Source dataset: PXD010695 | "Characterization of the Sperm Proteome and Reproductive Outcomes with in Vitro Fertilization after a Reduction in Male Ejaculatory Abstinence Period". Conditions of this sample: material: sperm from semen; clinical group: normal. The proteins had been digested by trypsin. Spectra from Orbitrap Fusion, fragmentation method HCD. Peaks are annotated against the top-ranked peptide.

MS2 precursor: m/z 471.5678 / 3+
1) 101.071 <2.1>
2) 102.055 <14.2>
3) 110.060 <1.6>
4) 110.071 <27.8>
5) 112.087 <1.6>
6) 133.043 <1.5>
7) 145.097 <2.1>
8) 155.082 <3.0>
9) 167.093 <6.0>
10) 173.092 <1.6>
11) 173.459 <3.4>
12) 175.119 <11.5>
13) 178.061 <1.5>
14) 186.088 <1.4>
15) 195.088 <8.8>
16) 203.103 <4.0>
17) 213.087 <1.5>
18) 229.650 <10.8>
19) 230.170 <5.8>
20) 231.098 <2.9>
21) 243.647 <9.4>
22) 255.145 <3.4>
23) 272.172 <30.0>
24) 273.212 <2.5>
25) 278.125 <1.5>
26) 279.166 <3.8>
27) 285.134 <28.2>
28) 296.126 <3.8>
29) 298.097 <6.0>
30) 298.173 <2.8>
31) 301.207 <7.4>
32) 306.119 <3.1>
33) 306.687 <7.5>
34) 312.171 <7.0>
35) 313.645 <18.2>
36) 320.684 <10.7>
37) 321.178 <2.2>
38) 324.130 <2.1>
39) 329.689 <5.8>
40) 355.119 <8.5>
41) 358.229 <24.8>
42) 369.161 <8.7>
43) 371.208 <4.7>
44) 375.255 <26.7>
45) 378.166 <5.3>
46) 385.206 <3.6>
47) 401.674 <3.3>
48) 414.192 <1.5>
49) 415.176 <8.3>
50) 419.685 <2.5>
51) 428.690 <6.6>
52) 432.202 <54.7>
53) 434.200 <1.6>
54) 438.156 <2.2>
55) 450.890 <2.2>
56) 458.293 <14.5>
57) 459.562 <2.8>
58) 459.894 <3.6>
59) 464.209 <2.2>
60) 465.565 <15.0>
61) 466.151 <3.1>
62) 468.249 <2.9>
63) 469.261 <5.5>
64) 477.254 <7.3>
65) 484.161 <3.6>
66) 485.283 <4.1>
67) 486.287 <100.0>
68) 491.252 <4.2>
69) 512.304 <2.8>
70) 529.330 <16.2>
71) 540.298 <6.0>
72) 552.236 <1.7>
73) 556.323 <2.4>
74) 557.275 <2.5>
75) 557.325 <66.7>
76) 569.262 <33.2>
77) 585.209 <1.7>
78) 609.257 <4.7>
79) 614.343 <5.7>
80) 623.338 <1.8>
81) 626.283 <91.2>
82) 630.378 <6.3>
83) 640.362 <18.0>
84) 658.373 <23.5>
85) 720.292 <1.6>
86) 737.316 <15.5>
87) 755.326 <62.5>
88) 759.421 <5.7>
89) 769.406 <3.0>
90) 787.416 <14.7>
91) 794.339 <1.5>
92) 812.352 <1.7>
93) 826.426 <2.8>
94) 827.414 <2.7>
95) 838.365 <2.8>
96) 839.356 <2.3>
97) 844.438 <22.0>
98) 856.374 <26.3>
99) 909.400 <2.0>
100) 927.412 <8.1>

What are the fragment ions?
  175.12 y1
  272.17 y2
  432.20 y3
  569.26 y4
  285.13 y4^2
  626.28 y5
  313.65 y5^2
  755.33 y6
  378.17 y6^2
  856.37 y7
  428.69 y7^2
  927.41 y8
  464.21 y8^2
  301.21 b1
  358.23 b2
  486.29 b3
  557.33 b4
  658.37 b5
  787.42 b6
  844.44 b7
  491.25 b8^2
  255.15 y2-NH3
  414.19 y3-H2O
  415.18 y3-NH3
  552.24 y4-NH3
  609.26 y5-NH3
  737.32 y6-H2O
  369.16 y6-H2O^2
  838.37 y7-H2O
  419.69 y7-H2O^2
  909.40 y8-H2O
  469.26 b3-NH3
  540.30 b4-NH3
  640.36 b5-H2O
  769.41 b6-H2O
  826.43 b7-H2O
  827.41 b7-NH3
  273.21 a1
  458.29 a3
  529.33 a4
  630.38 a5
  759.42 a6
  465.57 prec-H2O^3
  145.10 int(AT-CO)
  155.08 int(AT-H2O)
  167.09 int(GH-CO)
  173.09 int(AT)
  186.09 int(GQ)
  195.09 int(GH)
  203.10 int(TE-CO)
  213.09 int(TE-H2O)
  231.10 int(TE)
  298.10 int(HC[Carbamidomethyl])
  306.12 int(EGH-H2O)
  324.13 int(EGH)
  355.12 int(GHC[Carbamidomethyl])
  484.16 int(EGHC[Carbamidomethyl])
  101.07 immonium Q
  102.06 immonium E
  110.07 immonium H
  112.09 immonium R-NH3
  133.04 immonium C(cam)
  230.17 tag ion

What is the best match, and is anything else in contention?
[TMT6plex]-AGQATEGHC[Carbamidomethyl]PR (0.99)

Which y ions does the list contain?
y1, y2, y3, y4, y5, y6, y7 and y8.

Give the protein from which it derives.
Selenocysteine-specific elongation factor (EEFSEC, P57772), residues 398 to 408.